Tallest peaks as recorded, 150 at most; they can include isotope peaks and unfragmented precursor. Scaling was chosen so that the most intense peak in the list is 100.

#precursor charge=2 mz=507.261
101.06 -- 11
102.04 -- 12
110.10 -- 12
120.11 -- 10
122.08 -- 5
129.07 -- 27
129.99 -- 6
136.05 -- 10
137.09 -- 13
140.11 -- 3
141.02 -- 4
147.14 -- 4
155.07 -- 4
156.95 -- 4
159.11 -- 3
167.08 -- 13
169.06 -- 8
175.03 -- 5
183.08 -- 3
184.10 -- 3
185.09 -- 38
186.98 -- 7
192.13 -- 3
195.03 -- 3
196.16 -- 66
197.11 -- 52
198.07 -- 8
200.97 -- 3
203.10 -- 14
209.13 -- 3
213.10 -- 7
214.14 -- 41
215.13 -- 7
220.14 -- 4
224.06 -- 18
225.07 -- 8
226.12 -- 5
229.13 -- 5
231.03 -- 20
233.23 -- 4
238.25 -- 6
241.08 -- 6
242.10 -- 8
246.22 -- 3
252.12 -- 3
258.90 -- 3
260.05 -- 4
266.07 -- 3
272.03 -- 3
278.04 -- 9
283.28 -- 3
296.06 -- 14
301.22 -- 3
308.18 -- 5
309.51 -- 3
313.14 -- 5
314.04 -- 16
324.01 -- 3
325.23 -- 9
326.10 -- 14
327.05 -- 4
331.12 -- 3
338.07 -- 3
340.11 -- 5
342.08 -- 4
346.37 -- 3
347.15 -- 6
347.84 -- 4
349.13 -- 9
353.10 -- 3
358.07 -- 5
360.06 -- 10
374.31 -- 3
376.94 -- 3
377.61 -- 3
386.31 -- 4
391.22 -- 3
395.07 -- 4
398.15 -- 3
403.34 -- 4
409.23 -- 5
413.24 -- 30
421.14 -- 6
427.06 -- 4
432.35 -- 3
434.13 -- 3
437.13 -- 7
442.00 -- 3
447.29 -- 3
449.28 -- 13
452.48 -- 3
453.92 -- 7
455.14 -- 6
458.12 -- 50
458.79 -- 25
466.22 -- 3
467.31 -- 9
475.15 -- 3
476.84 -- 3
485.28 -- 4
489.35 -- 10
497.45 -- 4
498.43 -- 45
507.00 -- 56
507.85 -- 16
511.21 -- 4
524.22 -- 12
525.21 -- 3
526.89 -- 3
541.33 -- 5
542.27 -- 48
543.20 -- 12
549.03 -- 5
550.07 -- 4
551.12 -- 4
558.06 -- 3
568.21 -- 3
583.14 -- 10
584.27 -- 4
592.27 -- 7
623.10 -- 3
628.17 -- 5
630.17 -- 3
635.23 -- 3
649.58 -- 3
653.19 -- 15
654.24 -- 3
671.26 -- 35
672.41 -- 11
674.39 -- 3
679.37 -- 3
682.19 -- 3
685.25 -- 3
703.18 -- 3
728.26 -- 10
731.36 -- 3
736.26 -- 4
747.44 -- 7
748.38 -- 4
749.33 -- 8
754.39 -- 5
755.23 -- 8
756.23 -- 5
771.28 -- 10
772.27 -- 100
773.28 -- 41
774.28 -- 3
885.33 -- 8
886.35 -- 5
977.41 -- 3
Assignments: 185.09: y1, 314.04: y2, 413.24: y3, 542.27: y4, 671.26: y5, 772.27: y6, 242.10: b2, 167.08: y1-H2O, 296.06: y2-H2O, 524.22: y4-H2O, 224.06: b2-H2O, 325.23: b3-H2O, 326.10: b3-NH3, 583.14: b5-H2O, 101.06: a1, 214.14: a2, 498.43: p-H2O++, 543.20: y4 iso1, 672.41: y5 iso1, 773.28: y6 iso1
Interpretation: QITEEVER(+10)
Probability: 99%
Theoretical neutral mass: 1012.5065 Da; Backbone bonds with an ion: 6 of 7; Protein: Mitofusin-2 (MFN2, O95140); Position in protein: 421-428; Protein's organism: Homo sapiens; Precursor neutral mass: 1012.507 Da; Residues whose order the peaks leave open: Q1-I2

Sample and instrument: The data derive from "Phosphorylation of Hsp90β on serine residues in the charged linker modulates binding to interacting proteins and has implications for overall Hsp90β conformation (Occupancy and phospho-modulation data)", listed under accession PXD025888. The sample was prepared from Homo sapiens. Instrument used: Orbitrap Fusion. Low-resolution MS/MS; allow 0.5 m/z on fragment masses.